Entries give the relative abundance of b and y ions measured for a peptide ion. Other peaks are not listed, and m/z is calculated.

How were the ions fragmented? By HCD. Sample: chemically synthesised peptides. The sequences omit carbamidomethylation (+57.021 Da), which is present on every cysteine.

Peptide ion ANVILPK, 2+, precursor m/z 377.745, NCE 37
147.113=192 [y1]
186.087=304 [b2]
235.670=2 [y4++]
244.166=1000 [y2]
285.156=41 [b3]
357.250=179 [y3]
398.240=2 [b4]
470.334=35 [y4]
569.402=16 [y5]
683.445=4 [y6]

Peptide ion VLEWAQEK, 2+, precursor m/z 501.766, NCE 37
147.113=186 [y1]
213.160=872 [b2]
238.129=3 [y4++]
276.155=439 [y2]
331.169=12 [y5++]
342.202=87 [b3]
404.214=404 [y3]
475.251=1000 [y4]
528.282=5 [b4]
661.330=785 [y5]
790.373=618 [y6]
903.457=205 [y7]

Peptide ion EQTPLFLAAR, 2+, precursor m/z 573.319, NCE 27
175.119=37 [y1]
246.156=62 [y2]
258.108=200 [b2]
317.193=174 [y3]
345.719=6 [y6++]
359.156=86 [b3]
394.245=443 [y7++]
430.277=219 [y4]
444.769=141 [y8++]
577.346=339 [y5]
690.430=119 [y6]
716.361=3 [b6]
787.482=1000 [y7]
888.530=373 [y8]
1016.589=3 [y9]